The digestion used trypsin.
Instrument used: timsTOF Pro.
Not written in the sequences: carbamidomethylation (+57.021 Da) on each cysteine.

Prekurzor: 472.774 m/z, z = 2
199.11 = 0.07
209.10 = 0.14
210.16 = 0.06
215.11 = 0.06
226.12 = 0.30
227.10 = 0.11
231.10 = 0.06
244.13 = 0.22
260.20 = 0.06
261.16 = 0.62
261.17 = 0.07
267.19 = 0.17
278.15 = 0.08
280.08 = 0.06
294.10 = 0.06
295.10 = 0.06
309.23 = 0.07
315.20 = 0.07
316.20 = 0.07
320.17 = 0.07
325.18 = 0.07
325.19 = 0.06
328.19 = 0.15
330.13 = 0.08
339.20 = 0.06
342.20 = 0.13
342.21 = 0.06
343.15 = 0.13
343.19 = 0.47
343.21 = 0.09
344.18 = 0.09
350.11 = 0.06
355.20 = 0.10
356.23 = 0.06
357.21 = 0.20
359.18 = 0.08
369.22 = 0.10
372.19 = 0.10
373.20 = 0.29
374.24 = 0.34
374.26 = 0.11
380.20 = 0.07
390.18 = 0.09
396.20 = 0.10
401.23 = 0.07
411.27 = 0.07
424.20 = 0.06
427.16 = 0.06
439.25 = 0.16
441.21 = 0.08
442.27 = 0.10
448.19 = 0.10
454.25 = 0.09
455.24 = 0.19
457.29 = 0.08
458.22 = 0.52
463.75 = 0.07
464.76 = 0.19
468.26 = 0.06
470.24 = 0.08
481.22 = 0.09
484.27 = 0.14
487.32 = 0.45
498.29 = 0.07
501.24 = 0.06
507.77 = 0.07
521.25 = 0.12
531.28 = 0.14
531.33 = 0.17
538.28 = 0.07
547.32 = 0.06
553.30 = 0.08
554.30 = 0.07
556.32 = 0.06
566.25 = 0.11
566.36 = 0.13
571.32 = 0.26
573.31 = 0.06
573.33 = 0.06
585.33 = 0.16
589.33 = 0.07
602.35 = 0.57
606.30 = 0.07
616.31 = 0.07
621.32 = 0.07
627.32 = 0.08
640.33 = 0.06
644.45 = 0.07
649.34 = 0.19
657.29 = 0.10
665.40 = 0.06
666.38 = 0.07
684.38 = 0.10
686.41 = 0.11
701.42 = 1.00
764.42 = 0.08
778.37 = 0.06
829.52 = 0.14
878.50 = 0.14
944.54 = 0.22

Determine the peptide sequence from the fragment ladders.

Precursor m/z 472.774, charge 2+, neutral mass 943.533 Da.

y series, read from the C-terminus, starting from water plus a proton (19.018):
y2 261.16: +242.14 = possibly E + L/I, or K + N
y3 374.24: +113.08 = L/I
y4 487.32: +113.08 = L/I
y5 602.35: +115.03 = D
y6 701.42: +99.07 = V
y7 829.52: +128.10 = K
Spacing between the final y ion and MH+: 115.02 = D

From a start of one proton (1.007), the b ions read from the N-terminal end:
b2 244.13: +243.12 = possibly D + K, or R + S
b3 343.19: +99.06 = V
b4 458.22: +115.03 = D
b5 571.32: +113.10 = L/I
b6 684.38: +113.06 = L/I
From: last b ion; to: whole peptide (MH+ - H2O); difference: 242.15 = possibly K + N

These singly charged ions give only part of the sequence: DKVDLL<gap 242.14>. L is written for L/I.

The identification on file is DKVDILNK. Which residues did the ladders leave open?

NK weighs 242.138, for the gap of 242.14.
The peptide's calculated mass is 943.534 Da.

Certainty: near certain, 99%
Explained peaks:
  261.16 y2
  374.24 y3
  487.32 y4
  602.35 y5
  701.42 y6
  829.52 y7
  244.13 b2
  343.19 b3
  458.22 b4
  571.32 b5
  684.38 b6
  356.23 y3-H2O
  357.21 y3-NH3
  585.33 y5-NH3
  342.21 y6-H2O++
  226.12 b2-H2O
  227.10 b2-NH3
  325.19 b3-H2O
  553.30 b5-H2O
  666.38 b6-H2O
  315.20 a3
  944.54 prec
  328.19 internal VDI